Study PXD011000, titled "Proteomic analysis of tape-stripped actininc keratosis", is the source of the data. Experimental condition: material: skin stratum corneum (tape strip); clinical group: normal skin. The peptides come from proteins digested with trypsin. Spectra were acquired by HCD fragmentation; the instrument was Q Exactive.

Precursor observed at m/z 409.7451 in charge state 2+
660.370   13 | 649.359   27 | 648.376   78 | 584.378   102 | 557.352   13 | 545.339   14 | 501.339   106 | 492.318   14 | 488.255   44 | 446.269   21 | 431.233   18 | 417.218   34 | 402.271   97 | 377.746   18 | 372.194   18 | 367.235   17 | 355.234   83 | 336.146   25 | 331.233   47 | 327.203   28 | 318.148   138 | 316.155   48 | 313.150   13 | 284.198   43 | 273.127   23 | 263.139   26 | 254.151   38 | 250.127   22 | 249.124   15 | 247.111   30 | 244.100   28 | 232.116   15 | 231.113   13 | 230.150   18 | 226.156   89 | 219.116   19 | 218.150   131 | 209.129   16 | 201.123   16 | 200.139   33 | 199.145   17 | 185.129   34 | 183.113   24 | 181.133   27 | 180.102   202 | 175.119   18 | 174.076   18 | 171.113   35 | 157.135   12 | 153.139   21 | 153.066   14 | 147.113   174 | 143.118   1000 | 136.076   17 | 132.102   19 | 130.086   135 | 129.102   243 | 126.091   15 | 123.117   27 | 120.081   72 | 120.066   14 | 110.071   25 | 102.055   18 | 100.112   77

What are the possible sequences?
[Carbamidomethyl]-LM[Oxidation]VALAK (prob. 90%)

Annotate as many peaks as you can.
129.10 (y1-H2O), 130.09 (y1-NH3), 143.12 (a1), 147.11 (y1), 157.14 (int. AL-CO), 171.11 (b1), 185.13 (int. AL), 200.14 (y2-H2O), 201.12 (y2-NH3), 218.15 (y2), 219.12 (int. M[Oxidation]V-CO), 247.11 (int. M[Oxidation]V), 254.15 (b2-CH4SO), 284.20 (int. VAL), 318.15 (b2), 331.23 (y3), 355.23 (int. VALA), 377.75 (parent-CH4SO(2+)), 402.27 (y4), 417.22 (b3), 431.23 (int. M[Oxidation]VAL), 488.26 (b4), 501.34 (y5), 584.38 (y6-CH4SO), 648.38 (y6)